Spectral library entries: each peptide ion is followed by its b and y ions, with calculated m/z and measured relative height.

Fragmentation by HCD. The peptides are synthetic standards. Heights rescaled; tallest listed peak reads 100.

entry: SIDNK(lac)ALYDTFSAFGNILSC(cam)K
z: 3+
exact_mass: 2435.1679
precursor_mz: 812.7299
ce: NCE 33
mzs: [147.113, 201.123, 316.150, 430.193, 489.251, 597.288, 630.309, 701.346, 791.408, 814.430, 977.494, 1092.521, 1193.568]
intensities: [78.8, 69.6, 33.0, 100.0, 17.3, 48.3, 87.5, 72.5, 69.9, 69.0, 35.2, 29.9, 33.4]
assignment: ["y1", "b2", "b3", "b4", "b8²⁺", "b10²⁺", "b5", "b6", "y7", "b7", "b8", "b9", "b10"]

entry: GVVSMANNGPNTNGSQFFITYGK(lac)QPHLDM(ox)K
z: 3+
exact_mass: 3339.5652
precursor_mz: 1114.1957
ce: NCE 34
mzs: [147.113, 157.097, 256.166, 294.148, 409.175, 659.318, 756.371, 830.383, 884.429, 1084.546, 1141.567, 1304.630, 1405.678, 1466.706]
intensities: [37.0, 23.6, 31.7, 40.4, 17.4, 20.3, 100.0, 13.4, 13.6, 19.9, 53.8, 33.9, 50.2, 16.2]
assignment: ["y1", "b2", "b3", "y2", "y3", "y5", "y6", "b9", "y7", "y8", "y9", "y10", "y11", "b27²⁺"]

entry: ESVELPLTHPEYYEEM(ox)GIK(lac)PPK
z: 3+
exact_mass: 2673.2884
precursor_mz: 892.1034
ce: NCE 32
mzs: [147.113, 171.113, 217.082, 244.166, 316.150, 341.218, 356.224, 445.193, 541.334, 552.290, 640.316, 655.330, 711.440, 858.475, 903.424, 987.518, 1059.017, 1116.561, 1229.614, 1668.783]
intensities: [15.4, 4.2, 11.4, 27.7, 20.5, 100.0, 1.0, 24.7, 12.0, 7.4, 4.0, 1.0, 2.5, 1.3, 8.6, 2.9, 9.4, 14.7, 40.9, 4.5]
assignment: ["y1", "y3²⁺", "b2", "y2", "b3", "y3", "y6²⁺", "b4", "y4", "b10²⁺", "y10²⁺", "b6", "y6", "y7", "y14²⁺", "y8", "y17²⁺", "y9", "y20²⁺", "y13"]

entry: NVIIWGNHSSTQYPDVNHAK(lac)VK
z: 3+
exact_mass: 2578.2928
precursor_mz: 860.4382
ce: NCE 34
mzs: [147.113, 214.119, 246.181, 327.203, 434.256, 440.287, 446.297, 517.334, 540.296, 654.393, 768.436, 779.897, 867.505, 891.942, 934.489, 977.474, 982.532, 1070.514, 1079.584, 1127.056, 1183.598, 1209.601, 1242.648, 1337.660, 1471.754, 1558.786, 1645.818]
intensities: [16.6, 100.0, 13.4, 76.5, 3.9, 10.7, 17.6, 19.5, 25.5, 13.4, 18.9, 4.0, 18.1, 5.3, 8.1, 14.7, 6.0, 22.4, 96.4, 16.2, 9.4, 6.1, 20.8, 7.1, 5.0, 9.4, 8.6]
assignment: ["y1", "b2", "y2", "b3", "y7²⁺", "b4", "y3", "y4", "y9²⁺", "y5", "y6", "y13²⁺", "y7", "y15²⁺", "b8", "y17²⁺", "y8", "y18²⁺", "y9", "y19²⁺", "y20²⁺", "b11", "y10", "b12", "y12", "y13", "y14"]

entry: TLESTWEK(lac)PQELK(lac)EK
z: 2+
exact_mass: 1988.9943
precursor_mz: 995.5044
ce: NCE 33
mzs: [147.113, 215.139, 276.155, 344.182, 476.271, 589.356, 718.398, 943.509, 1143.626, 1272.668, 1458.747, 1559.795]
intensities: [6.3, 32.4, 6.6, 13.3, 21.2, 11.3, 11.7, 100.0, 26.7, 13.2, 9.7, 3.7]
assignment: ["y1", "b2", "y2", "b3", "y3", "y4", "y5", "y7", "y8", "y9", "y10", "y11"]

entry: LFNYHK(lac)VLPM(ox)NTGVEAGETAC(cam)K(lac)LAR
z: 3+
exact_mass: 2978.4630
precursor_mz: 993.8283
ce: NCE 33
mzs: [175.119, 246.156, 359.240, 559.356, 675.325, 875.441, 974.509, 1077.536, 1087.594, 1331.682]
intensities: [41.2, 22.2, 8.1, 8.9, 13.2, 44.2, 73.4, 19.6, 100.0, 9.0]
assignment: ["y1", "y2", "y3", "y4", "b5", "b6", "b7", "y9", "b8", "b10"]

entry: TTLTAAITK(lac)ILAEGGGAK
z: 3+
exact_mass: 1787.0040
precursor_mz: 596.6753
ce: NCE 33
mzs: [147.113, 203.103, 218.150, 275.171, 332.193, 389.214, 417.234, 488.271, 518.257, 559.309, 589.294, 672.393, 702.378, 815.462, 1015.578, 1116.626, 1229.710]
intensities: [8.8, 18.0, 3.4, 7.4, 9.3, 40.2, 3.1, 4.1, 36.5, 10.6, 82.4, 8.2, 100.0, 49.1, 11.7, 16.4, 3.2]
assignment: ["y1", "b2", "y2", "y3", "y4", "y5", "b4", "b5", "y6", "b6", "y7", "b7", "y8", "y9", "y10", "y11", "y12"]

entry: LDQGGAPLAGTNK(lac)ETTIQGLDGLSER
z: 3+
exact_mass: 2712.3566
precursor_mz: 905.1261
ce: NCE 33
mzs: [175.119, 229.118, 304.162, 357.177, 542.257, 639.310, 789.410, 823.431, 974.490, 1188.622, 1525.749]
intensities: [64.6, 58.8, 9.0, 24.0, 10.1, 96.8, 10.3, 100.0, 10.7, 12.9, 18.9]
assignment: ["y1", "b2", "y2", "b3", "b6", "b7", "y7", "b9", "y9", "y11", "b15"]

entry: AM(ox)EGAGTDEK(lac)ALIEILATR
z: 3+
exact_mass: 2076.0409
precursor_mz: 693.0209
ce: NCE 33
mzs: [175.119, 219.080, 230.648, 276.167, 347.204, 348.122, 405.144, 460.288, 476.181, 533.202, 539.721, 573.372, 575.240, 631.782, 634.250, 702.414, 749.277, 815.499, 878.320, 928.583, 999.620, 1078.436, 1149.473, 1199.736, 1262.557, 1504.684]
intensities: [17.0, 11.0, 2.7, 9.3, 34.8, 5.5, 3.9, 34.1, 8.2, 2.5, 8.1, 44.6, 7.5, 3.5, 4.3, 100.0, 4.6, 76.9, 9.9, 47.0, 33.8, 9.9, 19.5, 3.6, 9.8, 2.4]
assignment: ["y1", "b2", "y4²⁺", "y2", "y3", "b3", "b4", "y4", "b5", "b6", "b10²⁺", "y5", "b11²⁺", "b12²⁺", "b7", "y6", "b8", "y7", "b9", "y8", "y9", "b10", "b11", "y10", "b12", "b14"]

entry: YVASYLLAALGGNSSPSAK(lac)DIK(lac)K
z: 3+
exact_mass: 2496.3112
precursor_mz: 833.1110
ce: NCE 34
mzs: [147.113, 263.139, 334.176, 347.229, 388.232, 421.208, 460.313, 515.793, 559.309, 575.340, 584.271, 697.356, 716.868, 775.456, 810.440, 844.447, 846.493, 881.477, 933.525, 952.514, 1030.578, 1117.610, 1204.642, 1318.685, 1375.706, 1432.728, 1545.812, 1564.801, 1616.849, 1687.886]
intensities: [8.4, 25.0, 7.6, 21.6, 1.2, 3.6, 8.5, 36.0, 2.1, 18.6, 2.7, 6.8, 0.8, 13.8, 4.2, 0.7, 13.4, 7.3, 20.3, 7.2, 100.0, 17.8, 10.7, 3.8, 5.8, 13.8, 3.6, 0.9, 1.8, 1.3]
assignment: ["y1", "b2", "b3", "y2", "y5²⁺", "b4", "y3", "y8²⁺", "y9²⁺", "y4", "b5", "b6", "y13²⁺", "y5", "b7", "y16²⁺", "y6", "b8", "y7", "b9", "y8", "y9", "y10", "y11", "y12", "y13", "y14", "b16", "y15", "y16"]